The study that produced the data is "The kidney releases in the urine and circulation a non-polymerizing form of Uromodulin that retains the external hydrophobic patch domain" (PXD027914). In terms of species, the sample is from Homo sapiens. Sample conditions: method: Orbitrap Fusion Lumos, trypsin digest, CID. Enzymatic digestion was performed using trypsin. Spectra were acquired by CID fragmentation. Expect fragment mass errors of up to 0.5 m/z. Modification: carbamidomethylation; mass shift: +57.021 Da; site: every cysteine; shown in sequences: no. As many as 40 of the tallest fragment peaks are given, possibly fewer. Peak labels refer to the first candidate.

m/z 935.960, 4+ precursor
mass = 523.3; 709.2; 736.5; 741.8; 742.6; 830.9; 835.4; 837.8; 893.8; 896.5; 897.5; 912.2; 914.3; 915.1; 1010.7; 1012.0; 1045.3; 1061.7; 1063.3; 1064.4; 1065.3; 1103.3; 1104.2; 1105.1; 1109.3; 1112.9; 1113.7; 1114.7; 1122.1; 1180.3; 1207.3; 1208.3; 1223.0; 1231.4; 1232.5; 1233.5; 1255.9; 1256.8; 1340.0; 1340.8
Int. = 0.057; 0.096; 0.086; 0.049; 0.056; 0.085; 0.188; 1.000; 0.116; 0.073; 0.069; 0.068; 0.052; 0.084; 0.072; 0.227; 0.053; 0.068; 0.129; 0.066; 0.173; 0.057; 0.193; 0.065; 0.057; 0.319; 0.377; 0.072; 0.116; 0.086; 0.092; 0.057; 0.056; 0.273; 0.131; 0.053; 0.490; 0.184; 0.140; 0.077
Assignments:
736.5,y6
1109.3,y20++
1207.3,y22++ +PV
1255.9,y23++ +P
837.8,y23+++
1340.0,y25++ +PA
893.8,y25+++
1012.0,y28+++ +PPC
709.2,b5
1063.3,b8 +PPC
1231.4,b10 +PA
1064.4,b8 13C
1232.5,b10 13C
Potential peptides: {"CCVECPPCPAPPVAGPSVFLFPPKPKDTLM[Oxidation]ISR": "90%"}
Chemical formula: C166H262N42O46S5
Monoisotopic mass: 3739.8057 Da
Intensity explained: 50%
Bond coverage: 6 of 32
Order not shown by the fragments: C1-C5, P6-C8, P9-A10, P12-V13, A14-D27, T28-R33